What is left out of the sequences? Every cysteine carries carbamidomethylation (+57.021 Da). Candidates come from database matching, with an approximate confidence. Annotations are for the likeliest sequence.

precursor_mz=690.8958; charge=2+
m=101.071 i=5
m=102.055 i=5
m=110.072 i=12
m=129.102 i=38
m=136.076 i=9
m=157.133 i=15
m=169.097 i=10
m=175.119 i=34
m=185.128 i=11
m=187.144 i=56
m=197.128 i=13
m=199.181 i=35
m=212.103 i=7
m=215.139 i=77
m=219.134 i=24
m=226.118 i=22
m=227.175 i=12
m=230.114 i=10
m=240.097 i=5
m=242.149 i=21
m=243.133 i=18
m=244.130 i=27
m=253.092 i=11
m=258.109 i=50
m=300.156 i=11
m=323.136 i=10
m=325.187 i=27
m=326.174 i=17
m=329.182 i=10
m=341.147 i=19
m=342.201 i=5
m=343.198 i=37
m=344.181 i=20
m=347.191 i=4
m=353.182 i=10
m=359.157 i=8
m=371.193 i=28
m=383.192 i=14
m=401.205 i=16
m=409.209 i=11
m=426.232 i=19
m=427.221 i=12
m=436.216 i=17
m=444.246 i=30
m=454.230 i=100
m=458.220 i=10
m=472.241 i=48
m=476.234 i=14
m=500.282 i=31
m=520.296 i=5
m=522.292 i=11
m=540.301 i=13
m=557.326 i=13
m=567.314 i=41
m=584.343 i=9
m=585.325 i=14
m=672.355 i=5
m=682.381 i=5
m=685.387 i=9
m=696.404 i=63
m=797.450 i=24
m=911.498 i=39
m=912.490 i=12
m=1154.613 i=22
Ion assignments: y1 175.119, y4 500.282, y6 696.404, y7 797.450, y8 911.498, y9++ 520.296, y10 1154.613, b2 227.175, b3 342.201, b5 584.343, b6 685.387, b6++ 343.198, b5-NH3 567.314, a2 199.181, precursor-NH3++ 682.381, internal-PID 326.174, internal-PVPID 522.292
Peptide: IIDKNTPVPIDR
ID confidence: 99%
Modified residues: none | Calculated mass: 1379.7773 Da | Mass error: -0.2 ppm | Backbone bonds with an ion: 7 of 11 | Protein match: Chaperone protein DnaK (MXAN_2747, Q1D8Q9) | Residues: 409-420 | Precursor neutral mass: 1379.777 Da | Order not shown by the fragments: P7-V8, P9-D11

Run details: The biological material was derived from Myxococcus xanthus DK 1622. Sample conditions: strain: DK1622 derivative. The proteins had been digested by trypsin. The data come from Q Exactive.